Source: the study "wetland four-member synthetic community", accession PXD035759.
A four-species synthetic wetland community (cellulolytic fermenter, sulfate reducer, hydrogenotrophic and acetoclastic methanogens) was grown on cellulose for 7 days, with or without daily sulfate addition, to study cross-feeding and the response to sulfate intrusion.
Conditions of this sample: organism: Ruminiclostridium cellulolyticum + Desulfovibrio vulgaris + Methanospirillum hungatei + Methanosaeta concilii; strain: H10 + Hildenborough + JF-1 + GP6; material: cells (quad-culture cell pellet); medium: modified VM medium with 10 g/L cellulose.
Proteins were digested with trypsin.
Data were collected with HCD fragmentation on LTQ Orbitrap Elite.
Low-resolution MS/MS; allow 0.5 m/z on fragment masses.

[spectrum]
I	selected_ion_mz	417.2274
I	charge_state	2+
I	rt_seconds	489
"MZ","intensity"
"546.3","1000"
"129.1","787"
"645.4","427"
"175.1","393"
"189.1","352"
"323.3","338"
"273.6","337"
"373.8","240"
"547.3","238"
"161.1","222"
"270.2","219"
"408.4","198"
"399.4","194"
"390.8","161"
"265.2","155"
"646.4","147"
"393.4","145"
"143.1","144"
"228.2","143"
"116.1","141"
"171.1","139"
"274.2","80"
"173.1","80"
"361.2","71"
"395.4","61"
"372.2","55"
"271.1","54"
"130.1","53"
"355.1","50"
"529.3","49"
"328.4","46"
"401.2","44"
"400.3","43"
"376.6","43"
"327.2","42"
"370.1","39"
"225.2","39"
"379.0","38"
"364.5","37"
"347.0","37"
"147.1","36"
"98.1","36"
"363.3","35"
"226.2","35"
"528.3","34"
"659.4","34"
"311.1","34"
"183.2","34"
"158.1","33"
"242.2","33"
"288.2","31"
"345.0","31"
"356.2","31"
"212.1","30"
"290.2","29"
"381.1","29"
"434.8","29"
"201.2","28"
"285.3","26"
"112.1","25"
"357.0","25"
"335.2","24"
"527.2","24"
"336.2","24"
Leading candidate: STVKGADR
Assignment confidence: 0.99
Modifications: none
Molecular formula: C33H60N12O13
Backbone bonds with an ion: 6 of 7
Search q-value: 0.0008
Protein: Glucanase (Ccel_0732, B8I7V4)
Species: Ruminiclostridium cellulolyticum
Precursor neutral mass: 832.440 Da
Order not fixed by the main ion series: K4-G5
Fragment matches: [(546.3, "y5"), (645.4, "y6"), (175.1, "y1"), (189.1, "b2"), (323.3, "y6²⁺"), (273.6, "y5²⁺"), (373.8, "y7²⁺"), (547.3, "y5 13C"), (161.1, "a2"), (270.2, "b3-H2O"), (408.4, "parent-H2O²⁺"), (646.4, "y6 13C"), (171.1, "b2-H2O"), (361.2, "y3"), (529.3, "y5-NH3"), (401.2, "y4-NH3"), (528.3, "y5-H2O"), (659.4, "b7"), (158.1, "y1-NH3"), (288.2, "b3"), (290.2, "y2")]